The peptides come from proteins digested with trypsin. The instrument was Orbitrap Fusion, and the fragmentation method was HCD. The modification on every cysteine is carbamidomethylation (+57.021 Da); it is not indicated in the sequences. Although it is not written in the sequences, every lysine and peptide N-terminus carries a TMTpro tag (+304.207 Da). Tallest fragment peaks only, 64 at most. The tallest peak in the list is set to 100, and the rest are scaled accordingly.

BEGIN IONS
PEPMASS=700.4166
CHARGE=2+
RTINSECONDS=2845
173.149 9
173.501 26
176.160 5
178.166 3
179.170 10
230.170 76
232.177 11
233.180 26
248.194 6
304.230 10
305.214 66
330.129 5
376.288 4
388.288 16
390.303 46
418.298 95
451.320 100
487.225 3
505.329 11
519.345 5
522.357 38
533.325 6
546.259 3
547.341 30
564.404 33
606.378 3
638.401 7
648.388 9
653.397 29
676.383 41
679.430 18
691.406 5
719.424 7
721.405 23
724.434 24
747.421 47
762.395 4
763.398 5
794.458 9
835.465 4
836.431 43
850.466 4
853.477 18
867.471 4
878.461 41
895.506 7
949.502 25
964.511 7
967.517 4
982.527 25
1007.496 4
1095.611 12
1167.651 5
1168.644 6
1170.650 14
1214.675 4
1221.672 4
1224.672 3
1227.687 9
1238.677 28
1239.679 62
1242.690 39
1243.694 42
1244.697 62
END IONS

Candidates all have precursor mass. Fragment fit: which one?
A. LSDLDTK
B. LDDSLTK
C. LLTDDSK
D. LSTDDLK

D, that is, LSTDDLK. The b and y ions that match come to 6 for A, 5 for B, 4 for C and 10 for D.

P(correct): 99%
Peak labels: 451.320 = y1; 564.404 = y2; 679.430 = y3; 794.458 = y4; 895.506 = y5; 418.298 = b1; 505.329 = b2; 606.378 = b3; 721.405 = b4; 836.431 = b5; 390.303 = a1; 691.406 = parent-H2O^2; 305.214 = intact tag
Likely co-fragmented peptide: LEEAMAK [z=2] - 522.357 = y2; 547.341 = b2; 653.397 = y3; 676.383 = b3; 724.434 = y4; 747.421 = b4; 853.477 = y5; 878.461 = b5; 949.502 = b6